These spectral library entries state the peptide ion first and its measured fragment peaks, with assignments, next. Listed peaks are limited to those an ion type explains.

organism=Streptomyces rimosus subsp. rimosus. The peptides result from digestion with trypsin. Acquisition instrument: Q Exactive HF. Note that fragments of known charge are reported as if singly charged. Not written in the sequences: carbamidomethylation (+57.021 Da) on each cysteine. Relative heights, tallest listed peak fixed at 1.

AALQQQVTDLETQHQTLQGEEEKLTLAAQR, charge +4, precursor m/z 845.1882
242.150 <0.223> <int(LQ)>
256.166 <0.146> <b3>
257.125 <0.137> <int(QQ)>
374.216 <0.061> <y3>
384.226 <0.084> <b4>
445.253 <0.123> <y4>
512.285 <0.080> <b5>
558.339 <0.101> <y5>
659.385 <0.352> <y6>
772.470 <0.317> <y7>
1029.614 <0.059> <y9>
1320.176 <0.149> <y23^2>
1344.714 <0.292> <y12>
1585.853 <0.070> <y14>
1686.904 <0.159> <y15>
1796.942 <0.073> <y16-18>
1814.960 <0.157> <y16>
1952.026 <0.348> <y17>
2062.050 <0.129> <y18-18>
2080.070 <0.094> <y18>
2181.125 <0.463> <y19>
2310.170 <0.309> <y20>
2423.257 <0.345> <y21>
2621.309 <0.129> <y23-18>
2639.327 <1.000> <y23>
2720.381 <0.082> <y24-18>
2738.399 <0.708> <y24>
2849.424 <0.279> <y25-17>
2866.462 <0.154> <y25>
2976.491 <0.602> <y26-18>
2994.508 <0.069> <y26>
3104.562 <0.325> <y27-18>
Posterior probability: 0.99

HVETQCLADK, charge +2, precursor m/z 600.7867
84.082 <0.120> <imm(K-17)>
86.097 <0.156> <imm(L/I)>
101.072 <0.025> <imm(Q)>
110.072 <1.000> <imm(H)>
129.103 <0.201> <y1-18>
130.087 <0.119> <y1-17>
133.043 <0.079> <imm(C(cam))>
147.113 <0.229> <y1>
209.140 <0.777> <a2>
237.135 <0.444> <b2>
244.131 <0.031> <y2-18>
262.141 <0.180> <y2>
333.178 <0.135> <y3>
345.163 <0.027> <int(CLA)>
348.168 <0.140> <b3-18>
366.179 <0.051> <b3>
390.146 <0.031> <int(TQC)>
446.263 <0.068> <y4>
460.191 <0.031> <int(CLAD)>
467.230 <0.026> <b4>
519.190 <0.036> <int(ETQC)>
577.274 <0.023> <b5-18>
592.282 <0.036> <precursor-17^2>
595.286 <0.105> <b5>
606.297 <0.078> <y5>
755.317 <0.179> <b6>
835.401 <0.100> <y7>
840.404 <0.031> <a7>
868.400 <0.058> <b7>
939.444 <0.036> <b8>
946.437 <0.082> <y8-18>
964.445 <0.425> <y8>
1063.514 <0.189> <y9>
Posterior probability: 0.99

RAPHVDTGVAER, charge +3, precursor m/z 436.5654
102.056 <0.108> <imm(E)>
110.072 <0.917> <imm(H)>
112.087 <0.138> <imm(R-17)>
141.103 <0.089> <int(AP-28)>
158.092 <0.132> <y1-17>
169.097 <0.110> <int(AP)>
175.119 <1.000> <y1>
228.149 <0.075> <b2>
231.633 <0.671> <b4^2>
281.167 <0.053> <b5^2>
308.172 <0.094> <b3-17>
325.199 <0.206> <b3>
358.173 <0.075> <y3-17>
375.201 <0.160> <y3>
434.263 <0.216> <a4>
462.258 <0.940> <b4>
474.270 <0.075> <y4>
531.290 <0.318> <y5>
632.338 <0.557> <y6>
676.353 <0.441> <b6>
729.352 <0.092> <y7-18>
747.365 <0.683> <y7>
816.415 <0.098> <b8-18>
834.421 <0.121> <b8>
846.432 <0.169> <y8>
1307.682 <0.140> <precursor>
Posterior probability: 0.99

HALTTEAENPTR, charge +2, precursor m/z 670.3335
110.072 <0.771> <imm(H)>
175.120 <0.114> <y1>
181.109 <0.379> <a2>
209.104 <1.000> <b2>
304.178 <0.354> <b3-18>
322.188 <0.131> <b3>
356.194 <0.056> <y3-17>
373.220 <0.060> <y3>
405.226 <0.066> <b4-18>
423.237 <0.034> <b4>
470.237 <0.039> <y4-17>
487.264 <0.143> <y4>
616.306 <0.042> <y5>
687.344 <0.136> <y6>
816.386 <0.108> <y7>
917.435 <0.256> <y8>
1000.474 <0.027> <y9-18>
1018.482 <0.556> <y9>
1113.554 <0.053> <y10-18>
1131.567 <0.919> <y10>
1184.585 <0.029> <y11-18>
1202.604 <0.475> <y11>
1339.661 <0.329> <precursor>
Posterior probability: 0.99